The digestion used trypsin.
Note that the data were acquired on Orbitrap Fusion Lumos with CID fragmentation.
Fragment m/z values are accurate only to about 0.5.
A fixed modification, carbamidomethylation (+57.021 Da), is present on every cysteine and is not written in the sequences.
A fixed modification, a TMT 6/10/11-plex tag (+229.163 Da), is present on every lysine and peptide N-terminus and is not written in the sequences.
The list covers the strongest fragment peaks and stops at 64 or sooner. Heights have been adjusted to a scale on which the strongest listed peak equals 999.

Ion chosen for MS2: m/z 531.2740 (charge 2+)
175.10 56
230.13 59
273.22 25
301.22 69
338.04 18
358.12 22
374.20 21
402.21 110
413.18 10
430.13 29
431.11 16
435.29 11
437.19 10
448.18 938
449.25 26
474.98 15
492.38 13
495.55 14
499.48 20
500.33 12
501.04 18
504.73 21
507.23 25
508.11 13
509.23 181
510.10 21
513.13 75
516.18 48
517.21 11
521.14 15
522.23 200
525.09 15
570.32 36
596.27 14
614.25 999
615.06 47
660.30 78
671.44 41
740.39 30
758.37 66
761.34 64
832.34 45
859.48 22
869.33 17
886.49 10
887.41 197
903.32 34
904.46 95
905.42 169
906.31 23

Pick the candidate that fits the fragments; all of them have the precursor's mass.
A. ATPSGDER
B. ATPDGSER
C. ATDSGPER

B, ATPDGSER. b and y ions matched: 8 for A, 11 for B and 9 for C.

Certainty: 0.99
Identified fragments: 175.10 y1, 448.18 y4, 660.30 y6, 761.34 y7, 301.22 b1, 402.21 b2, 614.25 b4, 671.44 b5, 758.37 b6, 887.41 b7, 430.13 y4-H2O, 740.39 b6-H2O, 273.22 a1, 859.48 a7, 522.23 prec-H2O^2, 449.25 y4 isotope, 615.06 b4 isotope